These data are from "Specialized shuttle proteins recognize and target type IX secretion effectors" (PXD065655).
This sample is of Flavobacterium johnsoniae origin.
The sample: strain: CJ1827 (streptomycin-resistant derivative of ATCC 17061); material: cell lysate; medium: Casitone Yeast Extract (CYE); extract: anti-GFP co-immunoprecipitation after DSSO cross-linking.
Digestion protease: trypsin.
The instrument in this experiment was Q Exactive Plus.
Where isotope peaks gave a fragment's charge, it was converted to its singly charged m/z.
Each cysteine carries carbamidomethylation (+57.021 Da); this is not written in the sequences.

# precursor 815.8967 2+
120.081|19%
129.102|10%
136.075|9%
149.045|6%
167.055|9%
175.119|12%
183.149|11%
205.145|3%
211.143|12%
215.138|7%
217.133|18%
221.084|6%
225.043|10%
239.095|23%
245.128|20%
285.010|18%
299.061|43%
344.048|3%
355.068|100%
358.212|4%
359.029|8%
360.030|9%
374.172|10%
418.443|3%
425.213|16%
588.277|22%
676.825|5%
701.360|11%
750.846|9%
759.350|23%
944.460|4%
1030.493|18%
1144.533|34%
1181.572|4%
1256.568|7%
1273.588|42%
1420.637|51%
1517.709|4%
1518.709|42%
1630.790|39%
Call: IPFENSNQIYYSR - 99%
Modifications: none
Chemical formula: C74H107N19O23
Theoretical neutral mass: 1629.7787 Da
Precursor error: +0.1 ppm
Share of listed intensity explained: 53%
Bonds covered: 9 of 12
Stretches of unproven order: S6-Q8, Y11-S12
Peak annotations:
120.08	F immonium
136.08	Y immonium
175.12	y1
183.15	a2
211.14	b2
245.13	y2-NH3
358.21	b3
374.17	internal-PFE
425.21	y3
588.28	y4
701.36	y5
750.85	y12-NH3++
759.35	y12++
1030.49	y8
1144.53	y9
1256.57	y10-NH3
1273.59	y10
1420.64	y11
1517.71	y12
1630.79	p